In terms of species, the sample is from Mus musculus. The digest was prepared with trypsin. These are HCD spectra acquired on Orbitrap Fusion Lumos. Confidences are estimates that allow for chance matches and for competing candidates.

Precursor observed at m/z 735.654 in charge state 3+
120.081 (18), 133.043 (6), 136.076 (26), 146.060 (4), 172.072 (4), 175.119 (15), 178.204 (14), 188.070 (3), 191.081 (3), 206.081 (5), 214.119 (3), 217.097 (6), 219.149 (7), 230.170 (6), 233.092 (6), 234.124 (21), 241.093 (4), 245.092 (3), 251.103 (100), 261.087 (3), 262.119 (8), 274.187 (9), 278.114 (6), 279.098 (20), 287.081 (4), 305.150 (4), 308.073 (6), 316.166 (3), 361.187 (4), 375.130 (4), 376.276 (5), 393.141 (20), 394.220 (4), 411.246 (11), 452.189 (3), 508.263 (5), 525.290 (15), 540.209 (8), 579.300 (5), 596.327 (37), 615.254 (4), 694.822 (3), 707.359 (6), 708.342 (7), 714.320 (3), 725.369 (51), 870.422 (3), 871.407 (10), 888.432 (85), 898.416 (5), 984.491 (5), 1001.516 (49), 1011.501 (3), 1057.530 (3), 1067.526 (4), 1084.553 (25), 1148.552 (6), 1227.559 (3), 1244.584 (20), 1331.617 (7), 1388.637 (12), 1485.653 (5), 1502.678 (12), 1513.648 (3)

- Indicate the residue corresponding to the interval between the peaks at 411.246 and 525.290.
  The two peaks differ by 114.044; this matches asparagine (N), residue mass 114.043.

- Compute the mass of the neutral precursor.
  First m/z − 1.00728, then × 3: 2203.940 Da.

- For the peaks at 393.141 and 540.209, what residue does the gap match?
  The step is 147.068; phenylalanine (F) has residue mass 147.068 and matches it.

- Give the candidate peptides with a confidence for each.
  DYNFVNGSC(+57.02)M(+15.99)LYEANHVR
Estimated confidence: 99%
Runners-up: n/a

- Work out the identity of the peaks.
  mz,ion
120.081,F immonium
133.043,C(cam) immonium
136.076,Y immonium
172.072,internal NG
175.119,y1
214.119,internal VN
234.124,internal NF-CO
251.103,a2
261.087,b2-H2O
262.119,internal NF
274.187,y2
278.114,internal YN
279.098,b2
308.073,internal C(+57.02)M(+15.99)
361.187,internal NFV
375.130,b3-H2O
393.141,b3
394.220,y3-NH3
411.246,y3
452.189,internal EANH
508.263,y4-NH3
525.290,y4
540.209,b4
579.300,y5-NH3
596.327,y5
707.359,y6-H2O
708.342,y6-NH3
714.320,precursor-CH4SO+++
725.369,y6
870.422,y7-H2O
871.407,y7-NH3
888.432,y7
984.491,y8-NH3
1001.516,y8
1084.553,y9-CH4SO
1148.552,y9
1244.584,y10-CH4SO
1331.617,y11-CH4SO
1388.637,y12-CH4SO
1502.678,y13-CH4SO

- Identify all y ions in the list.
  y1, y2, y3, y4, y5, y6, y7, y8 and y9.

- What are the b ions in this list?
  b2, b3 and b4.